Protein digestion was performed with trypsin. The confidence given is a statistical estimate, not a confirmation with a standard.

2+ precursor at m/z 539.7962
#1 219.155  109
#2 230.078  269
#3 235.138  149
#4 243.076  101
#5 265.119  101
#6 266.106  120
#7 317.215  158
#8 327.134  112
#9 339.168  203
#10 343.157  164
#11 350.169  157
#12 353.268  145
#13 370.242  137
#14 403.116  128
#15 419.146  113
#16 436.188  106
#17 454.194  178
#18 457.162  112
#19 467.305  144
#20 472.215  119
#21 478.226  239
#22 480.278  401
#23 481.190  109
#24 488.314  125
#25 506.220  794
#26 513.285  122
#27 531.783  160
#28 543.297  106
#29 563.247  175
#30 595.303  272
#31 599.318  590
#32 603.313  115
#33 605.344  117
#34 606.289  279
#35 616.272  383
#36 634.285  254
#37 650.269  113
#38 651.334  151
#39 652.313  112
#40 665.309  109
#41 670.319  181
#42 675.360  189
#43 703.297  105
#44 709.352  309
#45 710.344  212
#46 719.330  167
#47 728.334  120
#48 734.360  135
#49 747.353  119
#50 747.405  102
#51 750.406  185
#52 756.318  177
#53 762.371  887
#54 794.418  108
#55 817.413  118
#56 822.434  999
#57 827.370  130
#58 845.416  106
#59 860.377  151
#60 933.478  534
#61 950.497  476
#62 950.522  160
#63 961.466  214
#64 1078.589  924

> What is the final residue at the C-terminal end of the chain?
Lysine, symbol K.

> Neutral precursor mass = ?
Evaluating 2 × (m/z − 1.00728) gives 1077.578 Da.

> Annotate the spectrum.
{"y3": 317.215, "internal IND": 343.157, "b3": 370.242, "y4": 480.278, "internal INDY": 506.220, "y5": 595.303, "b5": 599.318, "y6": 709.352, "b6": 762.371, "y7": 822.434, "y8": 950.497}

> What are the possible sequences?
- KQINDYVAK | 99%